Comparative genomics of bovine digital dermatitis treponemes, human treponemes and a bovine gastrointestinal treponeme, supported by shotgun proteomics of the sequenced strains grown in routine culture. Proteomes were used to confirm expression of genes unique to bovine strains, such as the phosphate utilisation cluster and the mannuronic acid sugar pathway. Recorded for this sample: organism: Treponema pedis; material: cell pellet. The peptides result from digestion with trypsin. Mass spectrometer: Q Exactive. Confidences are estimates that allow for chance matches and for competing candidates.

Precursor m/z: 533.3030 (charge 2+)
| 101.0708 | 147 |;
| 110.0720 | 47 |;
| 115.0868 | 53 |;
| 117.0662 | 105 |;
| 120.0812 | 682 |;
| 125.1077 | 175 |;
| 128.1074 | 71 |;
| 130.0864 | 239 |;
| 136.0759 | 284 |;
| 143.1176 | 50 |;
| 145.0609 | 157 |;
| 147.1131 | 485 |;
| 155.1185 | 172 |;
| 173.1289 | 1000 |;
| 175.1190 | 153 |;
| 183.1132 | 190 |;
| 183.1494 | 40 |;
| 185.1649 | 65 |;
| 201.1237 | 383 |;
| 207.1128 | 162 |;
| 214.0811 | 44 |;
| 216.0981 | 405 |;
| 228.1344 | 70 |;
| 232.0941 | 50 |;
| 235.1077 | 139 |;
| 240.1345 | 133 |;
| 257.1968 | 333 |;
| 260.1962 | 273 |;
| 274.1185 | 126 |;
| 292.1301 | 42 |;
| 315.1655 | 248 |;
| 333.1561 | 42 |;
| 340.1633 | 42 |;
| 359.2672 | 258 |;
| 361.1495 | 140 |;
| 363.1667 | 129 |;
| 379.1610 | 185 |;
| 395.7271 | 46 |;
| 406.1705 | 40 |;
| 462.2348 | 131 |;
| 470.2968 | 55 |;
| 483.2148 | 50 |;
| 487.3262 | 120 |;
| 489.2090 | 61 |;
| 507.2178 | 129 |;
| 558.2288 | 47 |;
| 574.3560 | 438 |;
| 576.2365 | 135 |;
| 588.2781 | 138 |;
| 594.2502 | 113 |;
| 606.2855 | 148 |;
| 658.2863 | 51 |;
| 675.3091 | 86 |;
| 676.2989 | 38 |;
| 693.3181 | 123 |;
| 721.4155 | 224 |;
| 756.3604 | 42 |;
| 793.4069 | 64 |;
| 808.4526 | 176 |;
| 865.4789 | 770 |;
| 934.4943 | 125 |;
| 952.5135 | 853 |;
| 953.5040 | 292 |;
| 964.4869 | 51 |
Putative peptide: LSGSFSQVIK
How sure: 99%
Modified residues: none
Error: +4.5 ppm
Explained intensity: 72%
Bond coverage: 9 of 9
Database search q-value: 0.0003
Marked peaks: immonium Q = 101.0708, int SG-CO = 117.0662, immonium F = 120.0812, y1-NH3 = 130.0864, int SG = 145.0609, y1 = 147.1131, a2 = 173.1289, b2-H2O = 183.1132, b2 = 201.1237, int SF-CO = 207.1128, int SGS-H2O = 214.0811, int SQ = 216.0981, int QV = 228.1344, int SGS = 232.0941, int SF = 235.1077, b3-H2O = 240.1345, y2 = 260.1962, int GSF-H2O = 274.1185, int GSF = 292.1301, int SQV = 315.1655, y3 = 359.2672, int FSQ = 363.1667, int SGSF = 379.1610, y7-H2O++ = 395.7271, int FSQV = 462.2348, y4-NH3 = 470.2968, y4 = 487.3262, y5 = 574.3560, y6 = 721.4155, y7 = 808.4526, y8 = 865.4789, y9-H2O = 934.4943, y9 = 952.5135